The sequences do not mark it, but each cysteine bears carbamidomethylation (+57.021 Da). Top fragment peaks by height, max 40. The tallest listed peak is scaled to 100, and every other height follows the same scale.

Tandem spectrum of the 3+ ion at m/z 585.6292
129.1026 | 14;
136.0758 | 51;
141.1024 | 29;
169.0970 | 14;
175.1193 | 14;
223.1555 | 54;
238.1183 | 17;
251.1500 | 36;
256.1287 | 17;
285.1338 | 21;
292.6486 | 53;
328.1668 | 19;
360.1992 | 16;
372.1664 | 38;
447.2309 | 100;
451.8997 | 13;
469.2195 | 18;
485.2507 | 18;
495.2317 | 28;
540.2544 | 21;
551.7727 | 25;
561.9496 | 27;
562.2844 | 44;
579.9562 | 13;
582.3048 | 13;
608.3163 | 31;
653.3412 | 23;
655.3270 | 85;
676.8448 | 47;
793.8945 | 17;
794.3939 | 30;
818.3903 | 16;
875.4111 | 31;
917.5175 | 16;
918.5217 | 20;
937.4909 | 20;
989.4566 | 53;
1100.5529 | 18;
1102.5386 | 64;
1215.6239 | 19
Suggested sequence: APSFHIINGYAHSNAR [99%]
Calculated mass: 1753.8649 Da
Precursor error: +0.5 ppm
Bond coverage: 14 of 15
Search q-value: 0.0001
Source protein: Elongation factor Ts (tsf, A0AAE7P6B7)
Organism: Helicobacter pylori
Order taken from the database: N14-A15
Ion assignments: {"136.08": "Imm-Y", "141.10": "a2", "169.10": "b2", "175.12": "y1", "223.16": "int HI-CO", "238.12": "b3-H2O", "251.15": "int HI", "256.13": "b3", "285.13": "int FH", "292.65": "y5²⁺", "328.17": "y6²⁺", "360.20": "y3", "372.17": "int SFH", "447.23": "y4", "469.22": "int PSFH", "485.25": "int SFHI", "495.23": "y9²⁺", "540.25": "b5", "551.77": "y10²⁺", "561.95": "y15³⁺", "562.28": "y15³⁺ 13C", "579.96": "p-NH3³⁺", "582.30": "int PSFHI", "608.32": "y11²⁺", "653.34": "b6", "655.33": "y6", "676.84": "y12²⁺", "793.89": "y14²⁺", "794.39": "y14²⁺ 13C", "818.39": "y7", "875.41": "y8", "937.49": "b9", "989.46": "y9", "1100.55": "b10", "1102.54": "y10", "1215.62": "y11"}

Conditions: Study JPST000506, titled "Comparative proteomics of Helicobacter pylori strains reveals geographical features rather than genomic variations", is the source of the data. Conditions of this sample: organism: Helicobacter pylori. The digesting enzyme was trypsin.